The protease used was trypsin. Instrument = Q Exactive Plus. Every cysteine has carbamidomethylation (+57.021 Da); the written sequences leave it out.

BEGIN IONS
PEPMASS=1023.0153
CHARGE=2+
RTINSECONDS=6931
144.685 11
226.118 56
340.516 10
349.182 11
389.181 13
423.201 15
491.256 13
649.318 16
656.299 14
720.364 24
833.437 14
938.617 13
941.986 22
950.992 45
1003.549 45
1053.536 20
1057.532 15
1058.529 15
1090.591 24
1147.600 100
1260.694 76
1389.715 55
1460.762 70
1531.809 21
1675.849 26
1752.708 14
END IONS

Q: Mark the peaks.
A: int. PQ at 226.118, y3 at 349.182, y5 at 491.256, y7 at 649.318, b8 at 656.299, y8 at 720.364, y9 at 833.437, y21-H2O^2+ at 941.986, y21^2+ at 950.992, y11 at 1003.549, y12 at 1090.591, y13 at 1147.600, y14 at 1260.694, y15 at 1389.715, y16 at 1460.762, y17 at 1531.809, y19 at 1675.849

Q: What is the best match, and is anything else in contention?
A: GSPQGSAAELGSGLLASAAASSR
Confidence in the match: confident
Not ruled out: none found

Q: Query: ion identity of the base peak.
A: The m/z 1147.600 peak is y13, meaning the last 13 residues (GSGLLASAAASSR), charge 1+.

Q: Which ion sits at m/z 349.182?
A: m/z 349.182 is due to y3, that is, the last 3 residues (SSR), charge 1+.

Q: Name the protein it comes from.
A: Forkhead box protein C1 (Foxc1, Q61572), residues 319 to 341.